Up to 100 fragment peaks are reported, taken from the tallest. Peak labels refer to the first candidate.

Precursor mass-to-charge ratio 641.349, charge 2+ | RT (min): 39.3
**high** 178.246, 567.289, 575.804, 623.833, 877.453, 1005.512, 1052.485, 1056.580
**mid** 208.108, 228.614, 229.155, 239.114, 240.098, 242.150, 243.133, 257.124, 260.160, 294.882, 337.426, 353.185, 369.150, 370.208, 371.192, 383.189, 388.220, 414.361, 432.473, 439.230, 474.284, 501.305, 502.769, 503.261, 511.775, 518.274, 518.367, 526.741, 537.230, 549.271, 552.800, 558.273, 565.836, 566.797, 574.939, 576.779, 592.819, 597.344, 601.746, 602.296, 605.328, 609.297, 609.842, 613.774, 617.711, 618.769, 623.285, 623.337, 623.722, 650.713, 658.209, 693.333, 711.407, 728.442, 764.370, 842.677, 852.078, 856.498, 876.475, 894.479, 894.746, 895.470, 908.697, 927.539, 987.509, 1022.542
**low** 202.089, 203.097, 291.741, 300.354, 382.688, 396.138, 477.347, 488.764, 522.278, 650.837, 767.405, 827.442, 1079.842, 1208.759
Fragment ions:
- 260.160: y2 +QL
- 388.220: y3 +Q
- 501.305: y4 +L
- 728.442: y6 +RA
- 856.498: y7 +Q
- 927.539: y8 +A
- 1056.580: y9 +E
- 894.479: b8
- 1022.542: b9 +Q
- 511.775: b9^2
- 575.804: b10^2 +Q
- 242.150: y2-H2O
- 243.133: y2-NH3
- 370.208: y3-H2O
- 371.192: y3-NH3
- 711.407: y6-NH3
- 208.108: b2-H2O
- 537.230: b5-NH3
- 693.333: b6-NH3
- 764.370: b7-NH3
- 382.688: b7-NH3^2
- 876.475: b8-H2O
- 877.453: b8-NH3
- 439.230: b8-NH3^2
- 1005.512: b9-NH3
- 502.769: b9-H2O^2
- 503.261: b9-NH3^2
- 566.797: b10-H2O^2
- 567.289: b10-NH3^2
- 257.124: QQ internal
Proposed peptide: QPEAQRALQQL
P(correct): 0.99
Close rivals: nothing close
Mods: none; Elemental formula: C54H92N18O18; Calculated mass: 1280.6837 Da; Cleavages seen: 8 of 10; From protein: Twinfilin-2 (TWF2, Q6IBS0); Residues: 183-193; Species: Homo sapiens; Neutral mass: 1280.683 Da

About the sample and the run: Organism of origin: Homo sapiens. The sample: material: CD34-enriched hematopoietic progenitor cells from mobilized blood; clinical group: benign (no hematological malignancy); extract: HLA class I peptides (W6/32 immunoaffinity); method: nano-LC-MS/MS, Orbitrap Fusion Lumos, CID, positive. No protease was used to prepare these peptides. Fragmentation was done with CID.